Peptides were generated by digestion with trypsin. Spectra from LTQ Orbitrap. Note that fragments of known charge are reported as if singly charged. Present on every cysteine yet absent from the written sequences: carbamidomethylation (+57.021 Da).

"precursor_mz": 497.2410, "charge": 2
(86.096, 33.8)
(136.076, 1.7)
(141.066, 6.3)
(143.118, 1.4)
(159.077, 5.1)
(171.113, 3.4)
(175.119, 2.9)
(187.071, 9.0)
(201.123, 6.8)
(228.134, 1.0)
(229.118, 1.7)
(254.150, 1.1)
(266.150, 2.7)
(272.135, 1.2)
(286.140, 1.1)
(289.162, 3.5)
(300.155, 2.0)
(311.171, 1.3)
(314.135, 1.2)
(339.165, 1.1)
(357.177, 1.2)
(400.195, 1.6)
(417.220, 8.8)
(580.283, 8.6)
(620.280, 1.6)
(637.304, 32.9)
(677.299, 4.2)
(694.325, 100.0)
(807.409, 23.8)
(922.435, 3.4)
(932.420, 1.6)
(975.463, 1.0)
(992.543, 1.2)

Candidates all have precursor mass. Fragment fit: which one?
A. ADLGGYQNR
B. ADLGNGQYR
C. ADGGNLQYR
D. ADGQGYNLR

Option: A; peptide: ADLGGYQNR.

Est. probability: 0.99
Ion assignments: 175.119 is y1; 289.162 is y2; 417.220 is y3; 580.283 is y4; 637.304 is y5; 694.325 is y6; 807.409 is y7; 922.435 is y8; 187.071 is b2; 300.155 is b3; 357.177 is b4; 272.135 is y2-NH3; 400.195 is y3-NH3; 620.280 is y5-NH3; 677.299 is y6-NH3; 339.165 is b4-H2O; 159.077 is a2; 143.118 is int(LG-CO); 171.113 is int(LG); 201.123 is int(DL-CO); 228.134 is int(LGG); 229.118 is int(DL); 286.140 is int(DLG); 86.096 is L/I immonium; 136.076 is Y immonium